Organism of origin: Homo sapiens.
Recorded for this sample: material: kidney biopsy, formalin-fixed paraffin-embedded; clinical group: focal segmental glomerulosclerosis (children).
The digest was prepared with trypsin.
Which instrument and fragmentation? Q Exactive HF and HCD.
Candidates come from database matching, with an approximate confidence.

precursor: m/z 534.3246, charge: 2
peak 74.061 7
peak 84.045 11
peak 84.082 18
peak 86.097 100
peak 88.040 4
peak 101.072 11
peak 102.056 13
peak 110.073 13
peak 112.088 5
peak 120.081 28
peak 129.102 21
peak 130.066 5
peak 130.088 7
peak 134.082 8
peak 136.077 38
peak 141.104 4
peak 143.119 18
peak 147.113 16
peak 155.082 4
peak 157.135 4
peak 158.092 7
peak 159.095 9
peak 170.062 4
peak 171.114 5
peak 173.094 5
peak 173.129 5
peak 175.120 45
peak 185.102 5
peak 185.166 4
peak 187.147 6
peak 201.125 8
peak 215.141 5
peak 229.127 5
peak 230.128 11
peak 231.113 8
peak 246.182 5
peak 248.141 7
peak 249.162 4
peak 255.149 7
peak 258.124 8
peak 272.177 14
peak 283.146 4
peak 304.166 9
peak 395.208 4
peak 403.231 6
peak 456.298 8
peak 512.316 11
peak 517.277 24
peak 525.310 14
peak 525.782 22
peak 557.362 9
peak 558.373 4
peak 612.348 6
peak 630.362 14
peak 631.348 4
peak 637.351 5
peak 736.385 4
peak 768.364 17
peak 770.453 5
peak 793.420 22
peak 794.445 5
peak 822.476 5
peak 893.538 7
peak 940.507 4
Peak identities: 175.120 is y1 +R; 456.298 is y4 +PLA; 770.453 is y7 +NVT; 185.102 is b1 +(fo)-R; 612.348 is b5; 822.476 is b7 +PL; 893.538 is b8 +A; 158.092 is y1-NH3; 229.127 is y2-NH3; 395.208 is b3-NH3; 403.231 is b7-NH3++; 525.310 is precursor-H2O++; 74.061 is immonium T; 86.097 is immonium L/I; 112.088 is immonium R-NH3
Proposed sequence: (fo)-RLNVTPLAR
Est. probability: 70%
Could also be: none
Observed mass: 1066.635 Da